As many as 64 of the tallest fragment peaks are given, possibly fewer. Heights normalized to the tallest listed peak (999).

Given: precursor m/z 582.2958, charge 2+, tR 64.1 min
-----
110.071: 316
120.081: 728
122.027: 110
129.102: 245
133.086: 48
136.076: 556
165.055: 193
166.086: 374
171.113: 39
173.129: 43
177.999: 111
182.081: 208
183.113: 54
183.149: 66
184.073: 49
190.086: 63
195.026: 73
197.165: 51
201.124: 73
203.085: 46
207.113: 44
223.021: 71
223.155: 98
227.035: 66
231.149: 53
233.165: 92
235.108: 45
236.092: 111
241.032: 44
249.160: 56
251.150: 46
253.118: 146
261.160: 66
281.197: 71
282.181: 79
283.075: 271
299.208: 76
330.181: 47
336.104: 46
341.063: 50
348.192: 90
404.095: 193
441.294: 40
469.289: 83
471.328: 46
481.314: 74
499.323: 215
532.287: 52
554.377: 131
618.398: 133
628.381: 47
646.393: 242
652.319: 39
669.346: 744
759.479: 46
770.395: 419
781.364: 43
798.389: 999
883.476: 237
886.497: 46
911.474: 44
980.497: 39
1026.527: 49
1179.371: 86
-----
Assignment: HIRFDEISF (high, 99%)
Modifications: none | Error: -0.1 ppm | Matched intensity: 51% | Bonds covered: 6 of 8 | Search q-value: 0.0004 | Protein: FACT complex subunit SSRP1 (SSRP1, Q08945) | Location: 368-376 | Precursor neutral mass: 1162.577 Da | Order not shown by the fragments: R3-D5
Fragment ions: 110.071 -> H immonium; 120.081 -> F immonium; 166.086 -> y1; 173.129 -> int IS-CO; 183.113 -> int IS-H2O; 201.124 -> int IS; 223.155 -> a2; 235.108 -> y2-H2O; 251.150 -> b2; 253.118 -> y2; 348.192 -> y3-H2O; 532.287 -> int IRFD; 652.319 -> b5-NH3; 669.346 -> b5; 770.395 -> a6; 781.364 -> b6-NH3; 798.389 -> b6; 883.476 -> a7; 911.474 -> b7; 980.497 -> b8-H2O; 1026.527 -> y8

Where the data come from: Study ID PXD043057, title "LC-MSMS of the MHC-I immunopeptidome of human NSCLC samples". The sample comes from Homo sapiens. Recorded for this sample: material: lung tumor tissue; clinical group: non-small cell lung carcinoma; extract: MHC class I immunoprecipitation (W6/32), eluted peptides. The analysis was done without digesting the sample with a protease. The instrument was orbitrap.